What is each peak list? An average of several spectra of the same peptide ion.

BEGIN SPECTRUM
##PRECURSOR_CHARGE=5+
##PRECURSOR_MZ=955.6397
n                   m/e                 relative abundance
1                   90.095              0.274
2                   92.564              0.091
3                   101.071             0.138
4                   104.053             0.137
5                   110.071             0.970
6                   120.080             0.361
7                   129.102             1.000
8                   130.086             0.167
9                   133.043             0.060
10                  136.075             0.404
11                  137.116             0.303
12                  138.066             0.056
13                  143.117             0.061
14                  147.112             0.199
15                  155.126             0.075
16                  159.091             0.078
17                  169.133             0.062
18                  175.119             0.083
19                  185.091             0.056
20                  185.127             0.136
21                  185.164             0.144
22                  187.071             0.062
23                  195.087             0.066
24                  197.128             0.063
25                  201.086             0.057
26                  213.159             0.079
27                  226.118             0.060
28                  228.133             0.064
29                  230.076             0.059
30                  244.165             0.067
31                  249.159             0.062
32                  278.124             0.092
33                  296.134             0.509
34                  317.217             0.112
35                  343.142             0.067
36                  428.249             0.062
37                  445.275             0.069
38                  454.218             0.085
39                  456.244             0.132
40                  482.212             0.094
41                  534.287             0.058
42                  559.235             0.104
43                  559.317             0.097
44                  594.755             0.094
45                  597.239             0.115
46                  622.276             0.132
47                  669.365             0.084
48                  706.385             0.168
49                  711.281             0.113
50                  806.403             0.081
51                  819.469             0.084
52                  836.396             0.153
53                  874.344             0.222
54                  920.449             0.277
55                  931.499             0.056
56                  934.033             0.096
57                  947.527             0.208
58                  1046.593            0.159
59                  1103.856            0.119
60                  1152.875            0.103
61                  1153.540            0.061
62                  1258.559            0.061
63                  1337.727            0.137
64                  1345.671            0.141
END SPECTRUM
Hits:
1) TGHWDNYKDAMFTTSSENREYC(+57.02)IKPMNC(+57.02)PGHVQIFNQGLK [0.90]
PTMs: carbamidomethylation on C22 and carbamidomethylation on C28; Elemental formula: C207H309N59O64S4; Explained intensity: 71%; From protein: Threonine--tRNA ligase (thrS, P0A8M3); Taxon: Escherichia coli; Order taken from the database: T1-H3, K8-D9, M11-K24, P25-M26, N27-C28, P29-H31, G38-L39
Annotated peaks: 101.071 is imm Q; 104.053 is imm M; 110.071 is imm H; 120.080 is imm F; 129.102 is y1-H2O; 130.086 is y1-NH3; 133.043 is imm C(cam); 136.075 is imm Y; 147.112 is y1; 159.091 is imm W; 187.071 is DA internal; 195.087 is GH internal; 228.133 is VQ internal; 230.076 is DN internal; 278.124 is b3-H2O; 296.134 is b3; 317.217 is y3; 343.142 is PMN internal; 428.249 is y4-NH3; 445.275 is y4; 454.218 is a4; 482.212 is b4; 559.235 is b9²⁺; 559.317 is y5; 594.755 is b10²⁺; 597.239 is b5; 669.365 is y12²⁺; 706.385 is y6; 711.281 is b6; 806.403 is y14²⁺; 819.469 is y7; 874.344 is b7; 920.449 is y16²⁺; 947.527 is y8; 1046.593 is y9; 1337.727 is y12

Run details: Sample from Escherichia coli. Fragmentation method: HCD.